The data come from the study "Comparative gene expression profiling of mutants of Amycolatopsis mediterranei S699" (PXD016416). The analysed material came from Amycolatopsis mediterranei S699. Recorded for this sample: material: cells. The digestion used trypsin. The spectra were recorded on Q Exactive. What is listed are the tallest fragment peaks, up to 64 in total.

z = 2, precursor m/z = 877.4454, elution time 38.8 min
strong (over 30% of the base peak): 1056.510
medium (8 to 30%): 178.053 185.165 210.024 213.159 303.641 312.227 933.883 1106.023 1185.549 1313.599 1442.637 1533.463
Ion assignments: 1056.510 (y9), 1185.549 (y10), 1313.599 (y11), 1442.637 (y12), 213.159 (b2), 312.227 (b3), 185.165 (a2)
Sequence: VLVEQEPNYSYVSAR
ID confidence: highly likely, 90%
Modified residues: none | Calculated monoisotopic mass: 1752.8683 Da | Intensity explained: 76% | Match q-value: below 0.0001 | Protein: Ribonucleoside-diphosphate reductase (RAM_14635, A0A9R0U8C9) | Position in protein: 193-207 | Order taken from the database: V1-L2, P7-R15